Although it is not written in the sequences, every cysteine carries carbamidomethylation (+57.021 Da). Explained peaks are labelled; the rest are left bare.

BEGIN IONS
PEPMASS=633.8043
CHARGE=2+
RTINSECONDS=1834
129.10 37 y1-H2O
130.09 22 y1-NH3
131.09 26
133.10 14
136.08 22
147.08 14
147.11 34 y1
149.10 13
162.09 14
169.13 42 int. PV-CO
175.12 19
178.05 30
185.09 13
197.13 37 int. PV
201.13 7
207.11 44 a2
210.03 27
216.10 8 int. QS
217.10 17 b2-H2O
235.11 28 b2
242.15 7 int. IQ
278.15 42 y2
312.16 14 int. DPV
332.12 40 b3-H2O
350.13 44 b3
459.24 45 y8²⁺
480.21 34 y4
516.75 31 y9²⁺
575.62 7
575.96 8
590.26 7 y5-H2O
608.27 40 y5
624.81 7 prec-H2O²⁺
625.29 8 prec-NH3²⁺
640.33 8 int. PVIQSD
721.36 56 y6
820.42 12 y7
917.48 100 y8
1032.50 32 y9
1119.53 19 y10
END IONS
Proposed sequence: FSDPVIQSDMK
How sure: very high, 99%
Could also be: n/a
Calculated mass: 1265.5962 Da
Error: -1.7 ppm
Explained intensity: 79%
Backbone bonds with an ion: 9 of 10
Protein: Heat shock cognate 70 kDa protein 2 (hspE-1, Q557E0)
Species: Dictyostelium discoideum

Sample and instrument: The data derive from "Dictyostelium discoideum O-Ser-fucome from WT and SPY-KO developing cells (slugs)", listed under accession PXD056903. Material from Dictyostelium discoideum was analysed. Conditions of this sample: strain: AX3; genotype: wild type; treatment: immunoprecipitation with anti-O-Ser-fucose antibody; extract: anti-FOS immunoprecipitate. Protein digestion was performed with trypsin. Fragmentation: HCD; instrument: Q Exactive Plus.